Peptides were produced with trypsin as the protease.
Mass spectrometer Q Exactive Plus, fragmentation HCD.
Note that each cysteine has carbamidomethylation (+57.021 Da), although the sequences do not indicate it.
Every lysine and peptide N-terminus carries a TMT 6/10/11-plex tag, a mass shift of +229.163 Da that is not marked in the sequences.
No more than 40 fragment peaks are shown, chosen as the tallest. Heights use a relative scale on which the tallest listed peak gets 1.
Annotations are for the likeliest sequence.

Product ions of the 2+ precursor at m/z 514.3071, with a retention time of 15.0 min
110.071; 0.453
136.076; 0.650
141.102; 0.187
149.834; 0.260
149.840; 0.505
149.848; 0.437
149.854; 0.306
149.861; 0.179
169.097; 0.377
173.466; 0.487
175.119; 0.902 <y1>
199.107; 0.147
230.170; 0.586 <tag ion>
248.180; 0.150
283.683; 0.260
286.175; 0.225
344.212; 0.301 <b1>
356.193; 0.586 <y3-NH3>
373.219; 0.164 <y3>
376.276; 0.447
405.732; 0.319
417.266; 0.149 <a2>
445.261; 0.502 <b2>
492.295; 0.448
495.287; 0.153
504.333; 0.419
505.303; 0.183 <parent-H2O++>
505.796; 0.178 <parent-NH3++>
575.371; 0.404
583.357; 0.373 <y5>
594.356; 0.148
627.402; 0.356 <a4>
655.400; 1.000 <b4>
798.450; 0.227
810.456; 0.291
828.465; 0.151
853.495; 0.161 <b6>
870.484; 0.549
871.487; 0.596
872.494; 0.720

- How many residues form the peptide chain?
  7 residues long.

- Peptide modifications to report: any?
  Negative.

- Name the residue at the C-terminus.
  R = arginine.

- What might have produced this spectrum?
  1. NTPIPTR - probable

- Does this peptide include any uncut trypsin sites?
  None.

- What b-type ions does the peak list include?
  b1, b2, b4 and b6.